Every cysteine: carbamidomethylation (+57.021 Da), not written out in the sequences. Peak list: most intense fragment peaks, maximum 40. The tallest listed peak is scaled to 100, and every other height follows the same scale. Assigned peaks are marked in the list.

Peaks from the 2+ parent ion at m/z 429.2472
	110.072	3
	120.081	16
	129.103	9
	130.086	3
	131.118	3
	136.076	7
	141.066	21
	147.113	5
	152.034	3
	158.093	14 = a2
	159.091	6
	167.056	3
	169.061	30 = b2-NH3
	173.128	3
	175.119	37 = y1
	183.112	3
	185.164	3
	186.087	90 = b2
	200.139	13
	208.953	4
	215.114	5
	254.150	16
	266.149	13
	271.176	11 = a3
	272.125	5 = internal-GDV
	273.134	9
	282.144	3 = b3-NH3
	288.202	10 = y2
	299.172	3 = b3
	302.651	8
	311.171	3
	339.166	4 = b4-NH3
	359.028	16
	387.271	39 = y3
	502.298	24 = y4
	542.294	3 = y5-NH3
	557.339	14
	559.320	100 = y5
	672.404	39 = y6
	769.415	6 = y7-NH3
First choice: ANIGDVLR - 99%
Mods: none
Monoisotopic mass: 856.4767 Da
Bonds covered: 6 of 7
From protein: inorganic diphosphatase (LOC100829807, I1IET3)
Organism: Brachypodium distachyon
Neutral mass: 856.480 Da
Residues the ladder does not order: A1-N2

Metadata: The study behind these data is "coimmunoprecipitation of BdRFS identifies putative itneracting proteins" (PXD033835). Source species: Brachypodium distachyon. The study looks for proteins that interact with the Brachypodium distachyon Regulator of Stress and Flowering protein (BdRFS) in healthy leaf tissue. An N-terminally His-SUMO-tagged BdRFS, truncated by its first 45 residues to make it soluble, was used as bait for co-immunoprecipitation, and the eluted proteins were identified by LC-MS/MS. The sample: material: leaf; health: healthy; extract: co-immunoprecipitation eluate, in-gel trypsin digest. For digestion, trypsin was used. The instrument in this experiment was Q Exactive HF; ions were fragmented by HCD.